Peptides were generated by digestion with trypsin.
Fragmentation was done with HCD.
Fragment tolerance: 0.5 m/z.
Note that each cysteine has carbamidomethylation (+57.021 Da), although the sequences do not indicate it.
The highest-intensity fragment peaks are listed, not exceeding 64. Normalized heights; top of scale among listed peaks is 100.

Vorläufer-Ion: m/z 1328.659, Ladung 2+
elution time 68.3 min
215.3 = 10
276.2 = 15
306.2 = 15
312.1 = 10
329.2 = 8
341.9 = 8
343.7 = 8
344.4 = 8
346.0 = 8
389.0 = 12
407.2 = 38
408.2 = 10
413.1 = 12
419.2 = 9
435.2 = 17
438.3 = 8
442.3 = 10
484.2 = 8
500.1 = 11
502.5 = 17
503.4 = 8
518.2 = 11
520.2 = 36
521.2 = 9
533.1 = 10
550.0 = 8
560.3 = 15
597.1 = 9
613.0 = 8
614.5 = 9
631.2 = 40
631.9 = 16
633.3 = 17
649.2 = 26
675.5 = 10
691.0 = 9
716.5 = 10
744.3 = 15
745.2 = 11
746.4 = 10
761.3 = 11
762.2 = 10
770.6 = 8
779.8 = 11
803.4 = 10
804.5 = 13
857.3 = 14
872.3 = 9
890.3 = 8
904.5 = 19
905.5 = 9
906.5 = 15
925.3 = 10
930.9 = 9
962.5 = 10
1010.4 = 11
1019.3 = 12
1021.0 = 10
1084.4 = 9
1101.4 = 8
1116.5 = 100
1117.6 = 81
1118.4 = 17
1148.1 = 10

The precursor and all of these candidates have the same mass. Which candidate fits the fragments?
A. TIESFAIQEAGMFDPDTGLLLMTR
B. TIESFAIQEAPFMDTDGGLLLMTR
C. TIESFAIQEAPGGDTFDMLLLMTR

A fits best.

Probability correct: 99%
Matched peaks:
* 276.2 = y2 +TR
* 407.2 = y3 +M
* 520.2 = y4 +L
* 633.3 = y5 +L
* 803.4 = y7 +GL
* 904.5 = y8 +T
* 1116.5 = y10 +PD
* 649.2 = b6
* 890.3 = b8 +IQ
* 389.0 = y3-H2O
* 413.1 = b4-H2O
* 560.3 = b5-H2O
* 631.2 = b6-H2O
* 744.3 = b7-H2O
* 872.3 = b8-H2O
* 1019.3 = b9 or y9
* 408.2 = y3 iso1
* 521.2 = y4 iso1
* 905.5 = y8 iso1
* 1117.6 = y10 iso1